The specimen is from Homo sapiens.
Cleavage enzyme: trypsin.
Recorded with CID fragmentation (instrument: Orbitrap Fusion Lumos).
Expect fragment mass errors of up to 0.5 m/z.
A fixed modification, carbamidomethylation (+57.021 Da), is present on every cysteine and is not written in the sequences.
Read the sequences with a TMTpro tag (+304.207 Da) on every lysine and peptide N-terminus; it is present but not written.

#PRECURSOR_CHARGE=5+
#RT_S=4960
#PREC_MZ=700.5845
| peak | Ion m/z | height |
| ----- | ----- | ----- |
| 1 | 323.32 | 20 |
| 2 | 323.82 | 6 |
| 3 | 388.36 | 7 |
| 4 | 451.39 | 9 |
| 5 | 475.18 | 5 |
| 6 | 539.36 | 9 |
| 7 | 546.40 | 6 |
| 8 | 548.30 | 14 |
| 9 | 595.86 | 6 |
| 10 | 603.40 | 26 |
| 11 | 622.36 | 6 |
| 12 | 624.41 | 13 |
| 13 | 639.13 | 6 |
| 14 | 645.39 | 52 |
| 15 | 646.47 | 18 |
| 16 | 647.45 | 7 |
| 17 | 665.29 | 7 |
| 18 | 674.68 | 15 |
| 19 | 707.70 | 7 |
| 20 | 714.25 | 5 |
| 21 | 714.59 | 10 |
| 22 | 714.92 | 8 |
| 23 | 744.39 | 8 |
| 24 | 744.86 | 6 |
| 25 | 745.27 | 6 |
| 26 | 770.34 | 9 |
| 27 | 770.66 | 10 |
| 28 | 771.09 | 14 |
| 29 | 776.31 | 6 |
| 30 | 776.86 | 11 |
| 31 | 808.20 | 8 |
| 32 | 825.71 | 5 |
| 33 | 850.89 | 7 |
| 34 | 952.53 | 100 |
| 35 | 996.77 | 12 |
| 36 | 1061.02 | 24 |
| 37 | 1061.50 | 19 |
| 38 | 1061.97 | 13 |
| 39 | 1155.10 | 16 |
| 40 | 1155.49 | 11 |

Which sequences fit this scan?
ESVELPLTHPEYYEEMGIKPPK
Probability: 0.99

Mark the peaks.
[(451.39, "y1"), (548.30, "y2"), (645.39, "y3"), (323.32, "y3++"), (539.36, "y4++"), (595.86, "y5++"), (624.41, "y6++"), (776.31, "y14+++"), (996.77, "b14++"), (1061.02, "b15++"), (952.53, "b19+++"), (1155.49, "b17++ or b8-H2O"), (646.47, "y3 isotope")]